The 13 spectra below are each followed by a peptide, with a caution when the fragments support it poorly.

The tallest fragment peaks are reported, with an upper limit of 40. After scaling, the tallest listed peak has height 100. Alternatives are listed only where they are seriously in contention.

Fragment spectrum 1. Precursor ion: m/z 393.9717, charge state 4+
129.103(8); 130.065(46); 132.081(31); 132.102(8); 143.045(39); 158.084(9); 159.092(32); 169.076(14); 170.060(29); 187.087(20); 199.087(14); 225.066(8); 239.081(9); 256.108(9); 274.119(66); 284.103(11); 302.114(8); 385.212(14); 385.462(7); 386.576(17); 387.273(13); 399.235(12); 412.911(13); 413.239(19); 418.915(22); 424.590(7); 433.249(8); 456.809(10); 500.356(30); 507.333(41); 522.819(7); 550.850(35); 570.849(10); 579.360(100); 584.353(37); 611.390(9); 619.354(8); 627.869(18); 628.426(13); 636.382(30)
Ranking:
  DWNGSTRKQLRVL (prob. 99%)
Fragment annotation:
- 579.360: y10++
- 274.119: a2
- 507.333: y8++
- 550.850: y9++
- 159.092: imm W
- 500.356: y4
- 636.382: y11++
- 627.869: y11-NH3++
- 386.576: y10+++
- 387.273: y3
- 284.103: b2-H2O
- 456.809: y7++
- 570.849: y10-NH3++
- 611.390: y5-NH3
- 302.114: b2
- 132.102: y1
- 424.590: y11+++

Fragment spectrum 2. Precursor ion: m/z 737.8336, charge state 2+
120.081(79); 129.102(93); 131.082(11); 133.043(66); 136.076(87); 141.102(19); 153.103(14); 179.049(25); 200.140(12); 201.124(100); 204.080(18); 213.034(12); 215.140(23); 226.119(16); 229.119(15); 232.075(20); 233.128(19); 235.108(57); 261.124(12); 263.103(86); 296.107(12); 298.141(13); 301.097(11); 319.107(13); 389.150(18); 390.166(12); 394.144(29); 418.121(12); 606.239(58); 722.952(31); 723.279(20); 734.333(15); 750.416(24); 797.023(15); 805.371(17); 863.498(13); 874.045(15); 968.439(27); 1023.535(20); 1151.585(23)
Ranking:
  DFMLYAKPC[+57.0215]C[+57.0215]AV (prob. 99%)
Fragment annotation:
- 136.076: imm Y
- 263.103: b2
- 120.081: imm F
- 133.043: imm C(cam)
- 606.239: y5
- 235.108: a2
- 394.144: b3
- 968.439: y8
- 805.371: y7
- 734.333: y6
- 418.121: int. PC[+57.0215]C[+57.0215]

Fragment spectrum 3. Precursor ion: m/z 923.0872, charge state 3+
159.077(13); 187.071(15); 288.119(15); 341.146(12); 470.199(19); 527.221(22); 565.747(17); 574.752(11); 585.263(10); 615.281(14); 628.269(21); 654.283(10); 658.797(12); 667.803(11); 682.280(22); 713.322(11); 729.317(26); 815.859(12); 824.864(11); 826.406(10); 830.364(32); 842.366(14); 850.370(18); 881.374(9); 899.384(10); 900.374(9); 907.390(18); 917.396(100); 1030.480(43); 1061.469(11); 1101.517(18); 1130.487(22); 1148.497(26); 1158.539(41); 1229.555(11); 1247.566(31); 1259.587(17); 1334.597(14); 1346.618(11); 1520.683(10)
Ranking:
  DATAEGHPAGPGSVSSSTGAISTTTGHQEG (prob. 99%)
Fragment annotation:
- 917.396: y9
- 1030.480: y10
- 1158.539: y12
- 830.364: y8
- 1247.566: b14
- 729.317: y7
- 1148.497: b13
- 682.280: b7
- 1130.487: b13-H2O
- 527.221: y5
- 628.269: y6
- 470.199: y4
- 1101.517: y11
- 907.390: b10
- 850.370: b9
- 1259.587: y13
- 565.747: b13-H2O++
- 288.119: b3
- 187.071: b2
- 1334.597: b15
- 615.281: b14-H2O++
- 159.077: a2
- 341.146: b4-H2O
- 658.797: b15-H2O++
- 824.864: b19-H2O++
- 1229.555: b14-H2O
- 574.752: b13++
- 667.803: b15++
- 1346.618: y14
- 1061.469: b12
- 654.283: a7
- 1520.683: y16
- 899.384: y9-H2O
- 900.374: y9-NH3

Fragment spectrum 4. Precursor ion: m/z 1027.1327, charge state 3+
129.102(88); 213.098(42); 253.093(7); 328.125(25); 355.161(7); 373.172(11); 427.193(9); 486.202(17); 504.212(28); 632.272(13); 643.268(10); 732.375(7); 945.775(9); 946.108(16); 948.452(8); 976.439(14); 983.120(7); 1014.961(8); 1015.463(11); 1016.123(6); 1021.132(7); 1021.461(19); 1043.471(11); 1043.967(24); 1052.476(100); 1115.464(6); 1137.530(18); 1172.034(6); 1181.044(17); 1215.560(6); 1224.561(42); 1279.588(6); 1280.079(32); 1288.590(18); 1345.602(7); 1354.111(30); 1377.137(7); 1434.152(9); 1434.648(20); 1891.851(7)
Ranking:
  DEKMQSSGIPNGGHIRQESQEQSEVDHG (prob. 90%)
Fragment annotation:
- 1052.476: y19++
- 1224.561: y23++
- 213.098: y2
- 1280.079: y24-NH3++
- 1354.111: y25++
- 504.212: b4
- 328.125: y3
- 1043.967: y19-NH3++
- 1434.648: b26++ iso1
- 1021.461: p-NH3+++
- 1288.590: y24++
- 1137.530: y21++
- 1181.044: y22++
- 486.202: b4-H2O
- 946.108: y26+++ iso1
- 976.439: b9
- 632.272: b5
- 373.172: b3
- 1043.471: y19-H2O++
- 643.268: y6
- 1434.152: b26++
- 427.193: y4
- 945.775: y26+++
- 948.452: a9
- 1345.602: y25-NH3++
- 253.093: int. DH
- 355.161: b3-H2O
- 1021.132: p-H2O+++
- 1172.034: y22-H2O++
- 1215.560: y23-H2O++
- 1279.588: y24-H2O++
- 1115.464: y10

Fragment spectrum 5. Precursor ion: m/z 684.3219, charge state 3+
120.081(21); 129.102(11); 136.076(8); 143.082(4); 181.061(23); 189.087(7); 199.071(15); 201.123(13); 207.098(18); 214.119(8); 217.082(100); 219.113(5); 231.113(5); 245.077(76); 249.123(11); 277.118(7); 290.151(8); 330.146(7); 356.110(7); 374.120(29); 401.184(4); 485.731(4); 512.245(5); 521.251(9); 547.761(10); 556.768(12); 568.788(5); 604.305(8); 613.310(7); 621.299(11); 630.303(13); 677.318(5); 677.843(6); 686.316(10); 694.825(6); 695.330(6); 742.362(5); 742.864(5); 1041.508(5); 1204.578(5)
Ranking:
  DEEFAAALYHFNHSLVTS (prob. 90%)
Fragment annotation:
- 217.082: a2
- 245.077: b2
- 374.120: b3
- 120.081: imm F
- 207.098: y2
- 201.123: int. SL
- 249.123: int. EF-CO
- 136.076: imm Y
- 290.151: int. FAA
- 214.119: int. AAA
- 189.087: y2-H2O
- 277.118: int. EF
- 356.110: b3-H2O
- 219.113: int. FA
- 1041.508: y9
- 1204.578: y10
- 143.082: int. AA

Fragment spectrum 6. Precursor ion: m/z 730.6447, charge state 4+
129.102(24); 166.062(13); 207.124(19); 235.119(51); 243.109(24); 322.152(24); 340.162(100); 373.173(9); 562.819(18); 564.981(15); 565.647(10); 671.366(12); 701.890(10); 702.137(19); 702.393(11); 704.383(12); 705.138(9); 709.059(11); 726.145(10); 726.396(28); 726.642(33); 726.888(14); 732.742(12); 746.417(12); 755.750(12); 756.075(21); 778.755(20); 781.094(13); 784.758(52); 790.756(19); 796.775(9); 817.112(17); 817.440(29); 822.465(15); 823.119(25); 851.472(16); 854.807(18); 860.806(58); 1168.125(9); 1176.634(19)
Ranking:
  DKRPRRSLDSPRLDGYVLASSPIPHS (prob. 90%)
Fragment annotation:
- 340.162: y3
- 860.806: b23+++
- 235.119: int. PH
- 726.642: p-H2O++++ iso2
- 726.396: p-H2O++++ iso1
- 823.119: b22+++
- 322.152: y3-H2O
- 243.109: y2
- 1176.634: b21-H2O++
- 790.756: b21+++
- 207.124: int. PH-CO
- 702.137: y25++++ iso1
- 562.819: b9++
- 564.981: b14+++
- 726.888: p-H2O++++ iso3
- 671.366: b17+++
- 732.742: b19+++
- 702.393: y25++++ iso2
- 709.059: b18+++
- 701.890: y25++++
- 726.145: p-H2O++++

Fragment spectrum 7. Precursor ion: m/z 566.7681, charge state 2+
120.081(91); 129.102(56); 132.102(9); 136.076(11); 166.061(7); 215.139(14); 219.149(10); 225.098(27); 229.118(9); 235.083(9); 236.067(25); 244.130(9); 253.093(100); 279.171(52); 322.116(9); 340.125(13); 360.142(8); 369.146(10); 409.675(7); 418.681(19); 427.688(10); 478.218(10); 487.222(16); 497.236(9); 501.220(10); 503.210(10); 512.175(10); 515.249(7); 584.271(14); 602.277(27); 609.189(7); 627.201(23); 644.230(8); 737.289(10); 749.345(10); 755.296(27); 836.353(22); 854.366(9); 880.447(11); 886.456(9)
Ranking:
  DHSGDDKVFL (prob. 99%)
Fragment annotation:
- 253.093: b2
- 120.081: imm F
- 279.171: y2
- 755.296: b7
- 225.098: a2
- 627.201: b6
- 836.353: b8-H2O
- 418.681: b8-H2O++
- 340.125: b3
- 880.447: y8
- 369.146: b7-H2O++
- 737.289: b7-H2O
- 512.175: b5
- 501.220: b9++
- 427.688: b8++
- 322.116: b3-H2O
- 132.102: y1
- 244.130: int. DK
- 235.083: b2-H2O
- 854.366: b8
- 609.189: b6-H2O

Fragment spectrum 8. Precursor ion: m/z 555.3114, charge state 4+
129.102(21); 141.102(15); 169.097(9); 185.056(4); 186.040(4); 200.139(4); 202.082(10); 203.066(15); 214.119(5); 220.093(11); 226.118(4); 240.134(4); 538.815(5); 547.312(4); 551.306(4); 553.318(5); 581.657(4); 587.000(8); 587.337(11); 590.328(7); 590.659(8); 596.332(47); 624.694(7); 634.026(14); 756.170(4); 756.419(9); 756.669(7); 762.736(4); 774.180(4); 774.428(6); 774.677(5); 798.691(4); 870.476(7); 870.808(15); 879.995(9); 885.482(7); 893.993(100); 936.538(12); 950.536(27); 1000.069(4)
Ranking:
  [+42.0106]-MKRIKC[+57.0215]NKVRTVTEIVNS (prob. 90%)
Fragment annotation:
- 893.993: b14++
- 596.332: b14+++
- 950.536: b15++
- 203.066: y2-NH3
- 634.026: b15+++
- 220.093: y2
- 202.082: y2-H2O
- 885.482: b14-NH3++
- 214.119: int. VN
- 553.318: b13+++
- 551.306: b8++
- 1000.069: b16++

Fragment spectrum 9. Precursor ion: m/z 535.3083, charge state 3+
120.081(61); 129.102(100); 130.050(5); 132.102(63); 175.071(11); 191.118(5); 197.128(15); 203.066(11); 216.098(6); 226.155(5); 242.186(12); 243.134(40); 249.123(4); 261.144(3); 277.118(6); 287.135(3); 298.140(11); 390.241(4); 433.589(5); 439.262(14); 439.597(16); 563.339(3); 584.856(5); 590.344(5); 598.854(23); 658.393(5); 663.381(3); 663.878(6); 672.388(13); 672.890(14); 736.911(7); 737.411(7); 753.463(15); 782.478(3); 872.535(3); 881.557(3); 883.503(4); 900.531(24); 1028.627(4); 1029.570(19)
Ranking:
  DSLKPKLKSQAFEL (prob. 90%)
Fragment annotation:
- 132.102: y1
- 120.081: imm F
- 243.134: y2-H2O
- 598.854: b11++
- 672.890: b12++ iso1
- 672.388: b12++
- 242.186: int. LK
- 175.071: a2
- 203.066: b2
- 298.140: b3-H2O
- 737.411: b13++ iso1
- 736.911: b13++
- 663.878: b12-NH3++
- 277.118: int. FE
- 216.098: int. SQ
- 226.155: int. KP
- 590.344: b11-NH3++
- 249.123: int. FE-CO
- 287.135: int. SQA
- 563.339: b10++
- 261.144: y2
- 782.478: b7
- 663.381: b12-H2O++

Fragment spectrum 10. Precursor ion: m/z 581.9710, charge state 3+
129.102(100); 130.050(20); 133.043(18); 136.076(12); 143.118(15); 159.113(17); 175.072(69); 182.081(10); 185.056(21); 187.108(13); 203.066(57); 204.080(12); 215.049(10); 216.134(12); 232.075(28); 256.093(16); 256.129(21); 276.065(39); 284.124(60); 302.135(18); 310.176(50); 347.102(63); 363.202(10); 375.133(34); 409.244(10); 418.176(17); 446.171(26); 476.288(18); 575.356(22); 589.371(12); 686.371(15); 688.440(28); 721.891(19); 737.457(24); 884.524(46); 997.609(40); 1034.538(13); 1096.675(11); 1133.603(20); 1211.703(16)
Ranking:
  DSVAC[+57.0215]DVLFSKLVKY (prob. 99%)
Fragment annotation:
- 175.072: a2
- 347.102: int. AC[+57.0215]D
- 284.124: b3-H2O
- 203.066: b2
- 310.176: y2
- 884.524: y7
- 997.609: y8
- 276.065: int. C[+57.0215]D
- 375.133: int. C[+57.0215]DV
- 232.075: int. AC[+57.0215]
- 446.171: int. VAC[+57.0215]D
- 737.457: y6
- 185.056: b2-H2O
- 721.891: y12++
- 476.288: int. LFSK
- 302.135: b3
- 133.043: imm C(cam)
- 159.113: int. SV-CO
- 418.176: int. SVAC[+57.0215]
- 1211.703: y10
- 686.371: y11++
- 187.108: int. SV
- 136.076: imm Y
- 216.134: int. SK
- 204.080: int. AC[+57.0215]-CO
- 1096.675: y9
- 363.202: int. FSK
- 409.244: y3
- 182.081: y1

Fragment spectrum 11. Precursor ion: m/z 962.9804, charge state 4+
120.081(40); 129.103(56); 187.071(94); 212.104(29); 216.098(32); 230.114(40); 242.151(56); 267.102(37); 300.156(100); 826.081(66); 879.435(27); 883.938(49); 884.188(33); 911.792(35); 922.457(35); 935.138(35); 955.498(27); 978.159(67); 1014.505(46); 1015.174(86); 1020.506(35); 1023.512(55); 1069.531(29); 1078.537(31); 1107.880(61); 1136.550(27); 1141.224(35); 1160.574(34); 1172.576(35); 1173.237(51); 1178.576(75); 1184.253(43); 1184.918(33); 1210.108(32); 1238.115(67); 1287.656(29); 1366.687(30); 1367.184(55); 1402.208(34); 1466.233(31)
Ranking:
  DAIQTNFQQASAVGSSSRAQQALSELHTVEKAVEM[+15.9949]T (prob. 90%)
Fragment annotation:
- 300.156: b3
- 187.071: b2
- 1238.115: y23++
- 1367.184: y26++ iso1
- 1023.512: y9
- 120.081: imm F
- 230.114: int. ASA
- 267.102: y2
- 935.138: y27+++
- 1141.224: y32+++
- 1020.506: y29+++
- 922.457: y8
- 1402.208: y27++
- 1160.574: y10
- 1466.233: y28++
- 1366.687: y26++
- 1069.531: y30+++
- 1287.656: y24++
- 212.104: int. ASA-H2O

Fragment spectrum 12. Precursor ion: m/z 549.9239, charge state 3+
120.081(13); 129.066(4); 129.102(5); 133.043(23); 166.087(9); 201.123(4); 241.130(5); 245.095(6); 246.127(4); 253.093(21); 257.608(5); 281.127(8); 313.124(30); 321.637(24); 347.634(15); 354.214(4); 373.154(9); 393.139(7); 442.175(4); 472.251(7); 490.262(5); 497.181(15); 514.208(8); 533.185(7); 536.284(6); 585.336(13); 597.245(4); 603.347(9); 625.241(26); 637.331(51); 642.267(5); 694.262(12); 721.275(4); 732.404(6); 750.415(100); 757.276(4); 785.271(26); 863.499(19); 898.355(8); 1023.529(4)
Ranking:
  DHPM[+15.9949]QC[+57.0215]ILTRVDF (prob. 99%)
Fragment annotation:
- 750.415: y6
- 637.331: y5
- 313.124: b5++
- 785.271: b6
- 625.241: b5
- 133.043: imm C(cam)
- 253.093: b2
- 863.499: y7
- 497.181: b4
- 120.081: imm F
- 373.154: int. PM[+15.9949]Q
- 166.087: y1
- 898.355: b7
- 533.185: int. PM[+15.9949]QC[+57.0215]
- 472.251: int. TRVD
- 393.139: b6++
- 245.095: int. PM[+15.9949]
- 732.404: y6-H2O
- 536.284: y4
- 597.245: a5
- 757.276: a6
- 1023.529: y8
- 721.275: b6-CH4SO

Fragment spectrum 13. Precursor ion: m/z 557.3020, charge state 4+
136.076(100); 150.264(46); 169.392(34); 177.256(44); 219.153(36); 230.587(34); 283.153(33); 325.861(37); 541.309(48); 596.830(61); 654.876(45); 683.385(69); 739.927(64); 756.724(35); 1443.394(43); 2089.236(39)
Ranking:
  DELNIYLGVQSSNAKRKKY (prob. 60%)
Fragment annotation:
- 136.076: imm Y
- 683.385: y12++
- 739.927: y13++
- 596.830: y10-NH3++
- 541.309: y9++
- 654.876: y11++

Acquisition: Digestion was done with Asp-N. Precursors were fragmented using HCD; instrument: Orbitrap Exploris 480.